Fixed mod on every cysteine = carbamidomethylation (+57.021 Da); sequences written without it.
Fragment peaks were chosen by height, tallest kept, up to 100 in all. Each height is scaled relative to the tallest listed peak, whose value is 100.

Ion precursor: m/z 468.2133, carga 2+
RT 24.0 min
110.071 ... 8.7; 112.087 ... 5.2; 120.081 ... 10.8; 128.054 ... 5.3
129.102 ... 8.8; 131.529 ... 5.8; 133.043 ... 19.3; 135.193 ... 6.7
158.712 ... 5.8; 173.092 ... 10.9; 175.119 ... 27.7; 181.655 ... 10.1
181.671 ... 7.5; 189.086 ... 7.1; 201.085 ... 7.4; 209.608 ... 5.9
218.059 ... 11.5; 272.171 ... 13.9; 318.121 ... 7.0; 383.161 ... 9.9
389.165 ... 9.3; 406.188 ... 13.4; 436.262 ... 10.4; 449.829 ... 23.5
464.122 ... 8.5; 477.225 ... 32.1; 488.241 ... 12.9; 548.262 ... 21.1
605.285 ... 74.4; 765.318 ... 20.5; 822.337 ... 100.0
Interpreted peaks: 112.087 = R-NH3 immonium; 133.043 = C(cam) immonium; 175.119 = y1; 218.059 = internal-GC; 318.121 = y2-NH3; 383.161 = y7(2+); 389.165 = y3-NH3; 406.188 = y3; 477.225 = y4; 548.262 = y5; 605.285 = y6; 765.318 = y7; 822.337 = y8
Proposed peptide: IGCGAAACR
ID confidence: very high, 99%
Modified residues: only the fixed ones | Calculated mass: 934.4113 Da | Precursor error: +0.8 ppm | Cleavages seen: 7 of 8

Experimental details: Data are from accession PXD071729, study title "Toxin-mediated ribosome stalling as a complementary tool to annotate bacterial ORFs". The sample material stems from Mycobacterium tuberculosis H37Rv. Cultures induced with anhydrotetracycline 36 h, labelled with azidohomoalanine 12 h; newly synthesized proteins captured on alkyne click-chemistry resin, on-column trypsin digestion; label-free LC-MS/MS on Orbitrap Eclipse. The digesting enzyme was trypsin. The spectra were recorded on Orbitrap Eclipse.